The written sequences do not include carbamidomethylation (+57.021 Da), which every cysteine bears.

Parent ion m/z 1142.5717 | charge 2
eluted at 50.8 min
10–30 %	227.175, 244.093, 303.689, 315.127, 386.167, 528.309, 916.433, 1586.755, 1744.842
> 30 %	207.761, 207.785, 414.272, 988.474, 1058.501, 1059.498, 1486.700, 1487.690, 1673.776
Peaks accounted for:
414.272  y4
528.309  y5 +N
916.433  y9
1058.501  y11 +AA
1486.700  y15
227.175  b2 +LL
315.127  DQA internal
386.167  DQAA internal
Best hit: LLDQAASVADELAADSADNPAVK, probability 0.90
PTMs: none; Precursor error: +2.5 ppm; Intensity explained: 35%; Cleavages seen: 6 of 22; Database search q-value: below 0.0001; From protein: Glucose-6-phosphate isomerase (RAM_14265, A0A9R0NVF2); Location: 222-244; Organism: Amycolatopsis mediterranei

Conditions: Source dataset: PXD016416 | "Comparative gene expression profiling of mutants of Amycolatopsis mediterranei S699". Sample origin: Amycolatopsis mediterranei S699. Sample conditions: material: cells. The digest was prepared with trypsin. The peptides were measured on Q Exactive.